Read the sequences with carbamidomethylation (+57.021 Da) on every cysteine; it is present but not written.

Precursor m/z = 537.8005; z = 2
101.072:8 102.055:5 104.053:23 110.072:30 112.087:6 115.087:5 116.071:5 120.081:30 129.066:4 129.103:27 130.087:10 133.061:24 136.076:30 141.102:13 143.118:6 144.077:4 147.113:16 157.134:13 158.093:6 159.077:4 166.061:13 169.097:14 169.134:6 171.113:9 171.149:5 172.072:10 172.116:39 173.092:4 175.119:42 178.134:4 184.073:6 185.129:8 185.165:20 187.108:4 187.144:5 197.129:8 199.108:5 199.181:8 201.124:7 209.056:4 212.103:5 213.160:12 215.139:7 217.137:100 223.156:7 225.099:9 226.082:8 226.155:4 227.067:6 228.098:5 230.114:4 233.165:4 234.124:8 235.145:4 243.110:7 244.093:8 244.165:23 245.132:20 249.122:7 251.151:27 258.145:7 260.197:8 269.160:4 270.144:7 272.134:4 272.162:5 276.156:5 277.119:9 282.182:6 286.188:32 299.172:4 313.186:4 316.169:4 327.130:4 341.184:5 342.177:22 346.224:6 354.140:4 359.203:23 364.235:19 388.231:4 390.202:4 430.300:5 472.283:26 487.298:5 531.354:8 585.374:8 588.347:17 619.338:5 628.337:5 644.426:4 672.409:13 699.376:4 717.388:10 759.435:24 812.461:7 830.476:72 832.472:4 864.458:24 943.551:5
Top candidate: MIASSLLPSR, 99%
Modified residues: none
Theoretical neutral mass: 1073.5903 Da
Matched intensity: 34%
Backbone bonds with an ion: 8 of 9
Protein: 3-hydroxy-3-methylglutaryl coenzyme A reductase (NCU00712, Q7SET4)
Protein positions: 1-10
Observed mass: 1073.586 Da
Order taken from the database: P8-S9
Fragment matches: 217.137 is a2, 830.476 is y8, 175.119 is y1, 472.283 is y4, 759.435 is y7, 359.203 is y3, 104.053 is imm(M), 342.177 is y3-NH3, 245.132 is b2, 672.409 is y6, 585.374 is y5, 812.461 is y8-H2O, 112.087 is imm(R-NH3), 158.093 is y1-NH3, 943.551 is y9, 272.162 is internal-IAS, 316.169 is b3

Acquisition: Sample origin: Neurospora crassa. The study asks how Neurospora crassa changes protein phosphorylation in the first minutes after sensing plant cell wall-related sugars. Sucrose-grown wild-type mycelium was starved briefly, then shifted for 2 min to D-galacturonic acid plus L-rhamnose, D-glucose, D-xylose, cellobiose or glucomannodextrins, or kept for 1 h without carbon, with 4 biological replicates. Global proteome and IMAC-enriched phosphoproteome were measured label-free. Sample conditions: strain: FGSC 2489; genotype: wild type; medium: Vogel's salts, pre-grown on 2% sucrose; treatment: D-galacturonic acid + L-rhamnose; dose: 1 mM each; time: 2 minute. Cleaved with trypsin. Acquisition was done on Q Exactive.